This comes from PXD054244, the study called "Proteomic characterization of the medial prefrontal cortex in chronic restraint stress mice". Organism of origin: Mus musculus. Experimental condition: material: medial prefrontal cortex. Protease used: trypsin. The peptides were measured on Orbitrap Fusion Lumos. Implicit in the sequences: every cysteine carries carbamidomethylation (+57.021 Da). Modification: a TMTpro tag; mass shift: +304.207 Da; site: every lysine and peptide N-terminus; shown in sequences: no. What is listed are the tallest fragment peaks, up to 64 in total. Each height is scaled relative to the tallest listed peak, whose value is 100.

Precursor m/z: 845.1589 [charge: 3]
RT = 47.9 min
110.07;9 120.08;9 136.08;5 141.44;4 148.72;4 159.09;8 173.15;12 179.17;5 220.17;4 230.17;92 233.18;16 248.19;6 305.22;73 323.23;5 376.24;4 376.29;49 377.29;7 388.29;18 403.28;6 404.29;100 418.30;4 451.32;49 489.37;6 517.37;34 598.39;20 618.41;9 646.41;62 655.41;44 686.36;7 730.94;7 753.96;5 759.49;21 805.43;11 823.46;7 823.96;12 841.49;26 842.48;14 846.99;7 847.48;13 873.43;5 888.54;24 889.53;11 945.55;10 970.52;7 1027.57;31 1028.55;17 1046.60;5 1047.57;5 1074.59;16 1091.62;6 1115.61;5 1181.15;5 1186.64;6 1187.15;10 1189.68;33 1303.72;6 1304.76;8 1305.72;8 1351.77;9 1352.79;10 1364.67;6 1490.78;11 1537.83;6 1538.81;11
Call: VLELEGEKGEWGFK
Conf.: 0.99
Modifications: only the fixed ones; Elemental formula: C99[13C]21H188N20[15N]6O32; Theoretical neutral mass: 2532.4410 Da; Mass error: +5.5 ppm; Cleavages seen: 13 of 13; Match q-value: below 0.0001; Protein match: COP9 signalosome complex subunit 2 (Cops2, P61202); Residues: 57-70; Neutral mass: 2532.455 Da
Explained peaks: y1 451.32, y2 598.39, y3 655.41, y4 841.49, y5 970.52, y6 1027.57, y9^2 823.46, b1 404.29, b2 517.37, b3 646.41, b4 759.49, b5 888.54, b6 945.55, b7 1074.59, b8^2 753.96, b10^2 846.99, a1 376.29, a2 489.37, a3 618.41, immonium F 120.08, immonium W 159.09, intact tag 305.22, y9^2 13C 823.96, b10^2 13C 847.48